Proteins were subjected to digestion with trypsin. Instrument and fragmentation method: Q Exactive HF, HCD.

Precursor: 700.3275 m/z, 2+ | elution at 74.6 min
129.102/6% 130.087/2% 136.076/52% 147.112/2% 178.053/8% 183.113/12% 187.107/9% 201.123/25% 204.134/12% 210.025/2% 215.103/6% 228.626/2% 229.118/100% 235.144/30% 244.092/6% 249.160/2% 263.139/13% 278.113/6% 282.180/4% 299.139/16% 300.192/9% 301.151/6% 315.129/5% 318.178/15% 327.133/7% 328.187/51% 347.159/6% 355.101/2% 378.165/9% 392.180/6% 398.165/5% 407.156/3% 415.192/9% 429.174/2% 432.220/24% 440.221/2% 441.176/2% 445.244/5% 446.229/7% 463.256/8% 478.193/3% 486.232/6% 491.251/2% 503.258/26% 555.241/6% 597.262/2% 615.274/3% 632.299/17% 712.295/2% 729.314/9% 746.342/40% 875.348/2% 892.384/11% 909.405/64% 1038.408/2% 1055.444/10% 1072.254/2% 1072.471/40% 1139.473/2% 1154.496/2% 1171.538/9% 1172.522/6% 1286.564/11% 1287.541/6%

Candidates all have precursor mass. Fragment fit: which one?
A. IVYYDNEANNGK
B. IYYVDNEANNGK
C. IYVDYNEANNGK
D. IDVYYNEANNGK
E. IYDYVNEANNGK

IDVYYNEANNGK, labeled D. b and y ions with a match: 8 for A, 9 for B, 10 for C, 14 for D and 10 for E.

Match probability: 0.99
Peak identities:
129.102  y1-H2O
130.087  y1-NH3
136.076  imm Y
147.112  y1
187.107  y2-NH3
201.123  a2
204.134  y2
215.103  int(DV)
229.118  b2
235.144  int(VY-CO)
244.092  int(NE)
263.139  int(VY)
278.113  int(YN)
299.139  int(YY-CO)
300.192  a3
301.151  y3-NH3
315.129  int(NEA)
318.178  y3
327.133  int(YY)
328.187  b3
378.165  int(DVY)
407.156  int(YNE)
415.192  y4-NH3
429.174  int(NEAN)
432.220  y4
441.176  int(YYN)
463.256  a4
478.193  int(YNEA)
486.232  y5-NH3
491.251  b4
503.258  y5
615.274  y6-NH3
632.299  y6
729.314  y7-NH3
746.342  y7
892.384  y8-NH3
909.405  y8
1055.444  y9-NH3
1072.471  y9
1171.538  y10
1286.564  y11